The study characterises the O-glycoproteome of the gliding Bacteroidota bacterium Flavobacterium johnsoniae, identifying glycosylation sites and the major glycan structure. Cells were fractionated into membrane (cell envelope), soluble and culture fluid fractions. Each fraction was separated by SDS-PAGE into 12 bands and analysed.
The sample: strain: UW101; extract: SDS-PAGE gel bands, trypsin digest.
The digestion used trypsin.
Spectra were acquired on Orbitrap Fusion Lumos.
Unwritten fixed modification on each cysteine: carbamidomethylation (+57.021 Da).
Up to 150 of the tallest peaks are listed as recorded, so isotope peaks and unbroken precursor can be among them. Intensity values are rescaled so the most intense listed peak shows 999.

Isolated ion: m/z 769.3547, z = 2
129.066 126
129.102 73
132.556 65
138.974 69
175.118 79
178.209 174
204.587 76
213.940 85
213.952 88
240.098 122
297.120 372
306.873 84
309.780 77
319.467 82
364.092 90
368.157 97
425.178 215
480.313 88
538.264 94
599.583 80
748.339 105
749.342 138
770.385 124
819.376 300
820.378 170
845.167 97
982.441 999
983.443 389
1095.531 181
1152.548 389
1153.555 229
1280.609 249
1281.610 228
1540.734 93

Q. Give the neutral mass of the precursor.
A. 1536.695 Da, which is the difference m/z − 1.00728 multiplied by 2.

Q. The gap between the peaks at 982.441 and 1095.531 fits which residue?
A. gap=113.090; residue=leucine or isoleucine (L/I); residue mass=113.084

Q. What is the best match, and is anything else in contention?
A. EQGAGIYAQNMAER - 0.99

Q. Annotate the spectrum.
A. 175.118: y1 | 748.339: y6 | 819.376: y7 | 982.441: y8 | 1095.531: y9 | 1152.548: y10 | 1280.609: y12 | 240.098: b2-H2O | 297.120: b3-H2O | 368.157: b4-H2O | 425.178: b5-H2O | 538.264: b6-H2O | 129.066: int(GA) | 820.378: y7 isotope | 983.443: y8 isotope | 1153.555: y10 isotope | 1281.610: y12 isotope

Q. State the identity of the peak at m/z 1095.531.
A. m/z: 1095.531 | Ion: y9 | Description: the last 9 residues (IYAQNMAER), charge 1+